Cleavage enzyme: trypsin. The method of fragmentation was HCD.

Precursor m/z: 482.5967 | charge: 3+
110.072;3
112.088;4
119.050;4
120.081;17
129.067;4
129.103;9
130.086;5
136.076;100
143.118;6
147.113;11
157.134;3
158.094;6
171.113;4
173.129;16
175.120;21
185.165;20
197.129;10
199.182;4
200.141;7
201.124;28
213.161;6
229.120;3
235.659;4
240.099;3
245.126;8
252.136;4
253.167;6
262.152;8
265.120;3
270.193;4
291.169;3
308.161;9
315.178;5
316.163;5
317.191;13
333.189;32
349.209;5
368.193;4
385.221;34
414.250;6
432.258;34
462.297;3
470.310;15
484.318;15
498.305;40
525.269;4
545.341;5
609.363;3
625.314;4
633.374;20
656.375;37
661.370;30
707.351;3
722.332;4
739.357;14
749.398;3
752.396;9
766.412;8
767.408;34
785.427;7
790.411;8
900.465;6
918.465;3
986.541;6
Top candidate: IRDLYEQ(-nh3)IVASR
Confidence: 75%
Measured neutral mass: 1444.768 Da
Fragment ions:
110.072;3 "n/a"
112.088;4 "imm R-NH3"
119.050;4 "n/a"
120.081;17 "n/a"
129.067;4 "n/a"
129.103;9 "n/a"
130.086;5 "n/a"
136.076;100 "imm Y"
143.118;6 "internal VA-CO"
147.113;11 "n/a"
157.134;3 "n/a"
158.094;6 "y(1)-NH3+"
171.113;4 "internal VA"
173.129;16 "n/a"
175.120;21 "y(1)+"
185.165;20 "internal IV-CO"
197.129;10 "n/a"
199.182;4 "n/a"
200.141;7 "n/a"
201.124;28 "internal DL-CO"
213.161;6 "internal IV"
229.120;3 "internal DL"
235.659;4 "n/a"
240.099;3 "n/a"
245.126;8 "y(2)-NH3+"
252.136;4 "n/a"
253.167;6 "b(2)-NH3+"
262.152;8 "y(2)+"
265.120;3 "n/a"
270.193;4 "b(2)+"
291.169;3 "n/a"
308.161;9 "n/a"
315.178;5 "y(3)-H2O+"
316.163;5 "y(3)-NH3+"
317.191;13 "n/a"
333.189;32 "y(3)+"
349.209;5 "n/a"
368.193;4 "b(3)-NH3+"
385.221;34 "b(3)+"
414.250;6 "y(4)-H2O+"
432.258;34 "y(4)+"
462.297;3 "n/a"
470.310;15 "a(4)+"
484.318;15 "n/a"
498.305;40 "b(4)+"
525.269;4 "n/a"
545.341;5 "y(5)+"
609.363;3 "n/a"
625.314;4 "n/a"
633.374;20 "a(5)+"
656.375;37 "y(6)+"
661.370;30 "b(5)+"
707.351;3 "n/a"
722.332;4 "n/a"
739.357;14 "n/a"
749.398;3 "n/a"
752.396;9 "n/a"
766.412;8 "n/a"
767.408;34 "y(7)-H2O+"
785.427;7 "n/a"
790.411;8 "b(6)+"
900.465;6 "n/a"
918.465;3 "n/a"
986.541;6 "n/a"